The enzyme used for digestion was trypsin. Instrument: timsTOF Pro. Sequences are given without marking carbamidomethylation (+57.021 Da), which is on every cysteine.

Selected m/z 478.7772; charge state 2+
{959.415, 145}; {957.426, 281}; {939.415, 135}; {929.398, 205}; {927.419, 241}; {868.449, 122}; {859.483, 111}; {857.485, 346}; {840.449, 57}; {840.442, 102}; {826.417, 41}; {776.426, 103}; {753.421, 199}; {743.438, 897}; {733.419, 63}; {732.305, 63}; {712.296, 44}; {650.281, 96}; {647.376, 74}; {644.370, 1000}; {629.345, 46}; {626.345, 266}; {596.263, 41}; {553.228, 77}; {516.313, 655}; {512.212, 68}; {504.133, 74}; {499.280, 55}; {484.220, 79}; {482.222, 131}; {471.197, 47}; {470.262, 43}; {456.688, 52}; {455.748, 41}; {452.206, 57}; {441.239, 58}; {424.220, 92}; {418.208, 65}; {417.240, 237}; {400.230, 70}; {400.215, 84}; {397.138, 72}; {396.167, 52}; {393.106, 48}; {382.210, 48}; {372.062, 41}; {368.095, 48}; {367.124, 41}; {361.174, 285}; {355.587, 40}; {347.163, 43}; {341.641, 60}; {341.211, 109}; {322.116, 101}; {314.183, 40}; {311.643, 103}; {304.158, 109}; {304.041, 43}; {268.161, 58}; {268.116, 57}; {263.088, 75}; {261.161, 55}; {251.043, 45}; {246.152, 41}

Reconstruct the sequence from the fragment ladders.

With m/z 478.7772 and charge 2+, the precursor has a neutral mass of 955.540 Da.

y ladder as read from the C-terminus, with water plus a proton (19.018) as the base:
y2 304.158: +285.140 = perhaps E + R, or V + W (order unknown)
y3 417.240: +113.082 = L/I
y4 516.313: +99.073 = V
y5 644.370: +128.057 = Q
y6 743.438: +99.068 = V
y7 857.485: +114.047 = N
Last y ion to whole peptide (MH+): 99.06 = V

Together the steps give VNVQVL[285.140], with each open stretch written as its mass. Mass does not tell L from I, so L stands for either.

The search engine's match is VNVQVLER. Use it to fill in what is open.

ER accounts for the 285.140 gap (calc. 285.144).
Peptide mass: 955.545 Da (calculated).

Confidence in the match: 99%
Peak identities: 644.370 [y_5] | 743.438 [y_6] | 516.313 [y_4] | 857.485 [y_7] | 417.240 [y_3] | 304.158 [y_2] | 424.220 [b_4-NH3] | 400.215 [y_3-NH3] | 441.239 [b_4] | 840.449 [y_7-NH3] | 499.280 [y_4-NH3] | 470.262 [precursor-NH3++] | 314.183 [y_5-NH3++]